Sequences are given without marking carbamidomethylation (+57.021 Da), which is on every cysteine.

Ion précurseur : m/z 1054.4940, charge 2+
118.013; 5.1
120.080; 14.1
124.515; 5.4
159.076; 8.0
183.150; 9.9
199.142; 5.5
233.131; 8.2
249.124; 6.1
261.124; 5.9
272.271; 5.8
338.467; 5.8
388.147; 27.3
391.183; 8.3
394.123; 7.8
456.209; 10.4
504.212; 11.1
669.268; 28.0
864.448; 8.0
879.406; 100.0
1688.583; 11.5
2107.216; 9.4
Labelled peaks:
y3 +DEK: 391.183
y5 +YD: 669.268
y7 +PI: 879.406
b2 +AS: 159.076
b4 +ND: 388.147
internal FT: 249.124
internal YDD: 394.123
imm F: 120.080
Sequences that fit: {"ASNDLFTFFSVPIYDDEK": "90%"}
Modifications: none
Molecular formula: C98H138N20O32
Precursor error: -2.4 ppm
Explained intensity: 66%
Stretches of unproven order: A1-S2, N3-D4, L5-V11, P12-I13, Y14-D15, D16-K18

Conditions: Recorded for this sample: material: cell pellet. Proteins were subjected to digestion with trypsin. The data come from Q Exactive.